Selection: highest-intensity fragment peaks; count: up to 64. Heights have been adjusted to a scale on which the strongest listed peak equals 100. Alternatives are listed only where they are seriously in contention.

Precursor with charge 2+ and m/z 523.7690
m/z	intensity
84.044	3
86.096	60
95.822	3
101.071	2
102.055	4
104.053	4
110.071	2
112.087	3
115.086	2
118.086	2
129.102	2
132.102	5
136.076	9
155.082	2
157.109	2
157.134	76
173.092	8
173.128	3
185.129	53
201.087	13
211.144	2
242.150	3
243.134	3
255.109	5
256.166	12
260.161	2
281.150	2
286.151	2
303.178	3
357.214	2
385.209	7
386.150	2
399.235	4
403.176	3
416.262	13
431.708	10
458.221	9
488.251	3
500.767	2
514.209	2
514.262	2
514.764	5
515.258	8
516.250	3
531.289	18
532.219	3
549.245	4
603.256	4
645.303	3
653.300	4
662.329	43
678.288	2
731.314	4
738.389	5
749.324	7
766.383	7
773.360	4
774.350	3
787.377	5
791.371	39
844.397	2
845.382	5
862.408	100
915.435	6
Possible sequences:
1) ALAEMDRQL - firm
Mods: none; Elemental formula: C43H75N13O15S; Precursor error: +0.8 ppm; Share of listed intensity explained: 87%; Backbone bonds with an ion: 8 of 8; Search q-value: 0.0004; Organism: Homo sapiens; Observed mass: 1045.523 Da
Explained peaks:
84.044	3	E-H2O immonium
86.096	60	L/I immonium
95.822	3	none
101.071	2	Q immonium
102.055	4	E immonium
104.053	4	M immonium
110.071	2	none
112.087	3	R-NH3 immonium
115.086	2	none
118.086	2	none
129.102	2	none
132.102	5	y1
136.076	9	none
155.082	2	none
157.109	2	none
157.134	76	a2
173.092	8	internal-AE-CO
173.128	3	none
185.129	53	b2
201.087	13	internal-AE
211.144	2	none
242.150	3	y2-H2O
243.134	3	y2-NH3
255.109	5	none
256.166	12	b3
260.161	2	y2
281.150	2	none
286.151	2	none
303.178	3	none
357.214	2	a4
385.209	7	b4
386.150	2	none
399.235	4	y3-NH3
403.176	3	internal-MDR
416.262	13	y3
431.708	10	y7^2
458.221	9	b8^2
488.251	3	y8^2
500.767	2	none
514.209	2	none
514.262	2	y4-NH3
514.764	5	precursor-H2O^2
515.258	8	precursor-NH3^2
516.250	3	b5
531.289	18	y4
532.219	3	internal-EMDR
549.245	4	none
603.256	4	none
645.303	3	y5-NH3
653.300	4	none
662.329	43	y5
678.288	2	none
731.314	4	none
738.389	5	none
749.324	7	none
766.383	7	none
773.360	4	y6-H2O
774.350	3	y6-NH3
787.377	5	b7
791.371	39	y6
844.397	2	y7-H2O
845.382	5	y7-NH3
862.408	100	y7
915.435	6	b8

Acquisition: Biological source: Homo sapiens. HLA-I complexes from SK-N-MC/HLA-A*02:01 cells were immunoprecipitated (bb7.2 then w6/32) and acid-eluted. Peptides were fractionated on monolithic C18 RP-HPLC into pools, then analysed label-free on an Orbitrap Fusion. Recorded for this sample: run type: fraction series; strain: SK-N-MC expressing HLA-A*02:01; material: cells; health: Ewing sarcoma; treatment: interferon gamma; dose: 100 IU/mL; time: 24 h; extract: HLA class I peptides (bb7.2 immunoprecipitation); fraction: 7. No protease digestion was performed before the peptides were measured. Which instrument and fragmentation? Orbitrap Fusion and HCD.